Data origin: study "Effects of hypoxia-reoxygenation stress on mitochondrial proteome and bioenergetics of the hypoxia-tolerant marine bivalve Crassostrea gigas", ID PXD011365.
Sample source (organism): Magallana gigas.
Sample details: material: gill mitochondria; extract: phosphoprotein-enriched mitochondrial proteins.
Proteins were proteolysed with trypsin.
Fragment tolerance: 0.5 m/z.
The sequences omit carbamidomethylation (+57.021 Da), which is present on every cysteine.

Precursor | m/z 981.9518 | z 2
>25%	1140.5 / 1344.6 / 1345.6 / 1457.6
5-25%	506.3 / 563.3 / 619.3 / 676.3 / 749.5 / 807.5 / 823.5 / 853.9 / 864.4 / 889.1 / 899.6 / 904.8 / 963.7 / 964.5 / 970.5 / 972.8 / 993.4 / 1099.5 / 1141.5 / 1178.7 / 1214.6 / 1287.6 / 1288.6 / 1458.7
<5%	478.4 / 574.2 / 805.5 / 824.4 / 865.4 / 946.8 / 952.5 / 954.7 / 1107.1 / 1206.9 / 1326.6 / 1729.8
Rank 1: ADYGVIGFFEDGESELSK
Confidence in the match: 99%
PTMs: none | Monoisotopic mass: 1961.8895 Da | Intensity explained: 88% | Measured neutral mass: 1961.889 Da | Residues the ladder does not order: A1-D2, G4-V5, G12-E13, S14-L16, S17-K18
Fragment assignments: y5 = 563.3 | y7 = 749.5 | y8 = 864.4 | y9 = 993.4 | y10 = 1140.5 | y11 = 1287.6 | y12 = 1344.6 | y13 = 1457.6 | y15 2+ = 807.5 | y16 2+ = 889.1 | b5 = 506.3 | b6 = 619.3 | b7 = 676.3 | b8 = 823.5 | b9 = 970.5 | b10 = 1099.5 | b11 = 1214.6 | b16 = 1729.8 | y12-H2O = 1326.6 | b8-H2O = 805.5 | b9-H2O = 952.5 | a5 = 478.4 | b8 M+1 = 824.4 | y8 M+1 = 865.4 | y10 M+1 = 1141.5 | y11 M+1 = 1288.6 | y12 M+1 = 1345.6 | y13 M+1 = 1458.7